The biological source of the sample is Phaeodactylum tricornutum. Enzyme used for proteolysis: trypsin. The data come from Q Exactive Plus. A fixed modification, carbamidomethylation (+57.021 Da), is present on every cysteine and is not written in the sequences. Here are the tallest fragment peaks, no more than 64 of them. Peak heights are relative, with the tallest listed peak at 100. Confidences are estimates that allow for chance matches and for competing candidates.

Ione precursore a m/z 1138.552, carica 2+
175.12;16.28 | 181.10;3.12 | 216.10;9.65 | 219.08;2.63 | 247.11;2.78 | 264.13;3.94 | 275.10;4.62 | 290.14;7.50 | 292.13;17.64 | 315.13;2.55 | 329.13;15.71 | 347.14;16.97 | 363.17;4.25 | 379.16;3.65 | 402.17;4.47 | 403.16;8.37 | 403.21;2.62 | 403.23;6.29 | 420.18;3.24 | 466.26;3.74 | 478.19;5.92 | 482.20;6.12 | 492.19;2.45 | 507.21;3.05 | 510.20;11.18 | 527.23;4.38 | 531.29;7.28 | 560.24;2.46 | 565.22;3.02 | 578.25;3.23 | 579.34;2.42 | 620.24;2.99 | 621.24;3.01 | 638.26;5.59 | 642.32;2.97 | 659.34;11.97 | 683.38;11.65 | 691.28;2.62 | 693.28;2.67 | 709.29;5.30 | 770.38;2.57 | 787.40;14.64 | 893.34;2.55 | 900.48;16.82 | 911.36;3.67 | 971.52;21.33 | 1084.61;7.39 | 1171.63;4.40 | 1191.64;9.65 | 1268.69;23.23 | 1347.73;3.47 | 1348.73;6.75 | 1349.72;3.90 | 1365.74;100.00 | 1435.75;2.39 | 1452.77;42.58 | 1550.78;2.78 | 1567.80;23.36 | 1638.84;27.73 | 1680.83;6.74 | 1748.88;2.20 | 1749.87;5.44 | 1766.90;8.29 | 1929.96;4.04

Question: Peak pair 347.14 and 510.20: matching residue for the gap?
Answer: For a gap of 163.06, the match is tyrosine (Y), with residue mass 163.06.

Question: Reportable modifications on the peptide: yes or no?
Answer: Modifications to report: none.

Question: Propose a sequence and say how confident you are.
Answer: MSQYQADSPPSLALQQQIDR
Estimated probability: 0.99
Other possibilities: n/a

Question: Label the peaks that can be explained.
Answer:
175.12  y1
290.14  y2
403.23  y3
531.29  y4
659.34  y5
787.40  y6
900.48  y7
971.52  y8
1084.61  y9
1171.63  y10
1268.69  y11
1365.74  y12
683.38  y12(2+)
1452.77  y13
1567.80  y14
1638.84  y15
1766.90  y16
1929.96  y17
219.08  b2
347.14  b3
510.20  b4
638.26  b5
709.29  b6
911.36  b8
642.32  y5-NH3
770.38  y6-NH3
1347.73  y12-H2O
1435.75  y13-NH3
1550.78  y14-NH3
1748.88  y16-H2O
1749.87  y16-NH3
329.13  b3-H2O
492.19  b4-H2O
620.24  b5-H2O
691.28  b6-H2O
893.34  b8-H2O
482.20  a4
216.10  SQ internal
264.13  QY-CO internal
292.13  QY internal
315.13  QAD internal
363.17  YQA internal
379.16  SQY internal
420.18  QYQ internal
466.26  PPSLA internal
478.19  YQAD internal
579.34  PPSLAL internal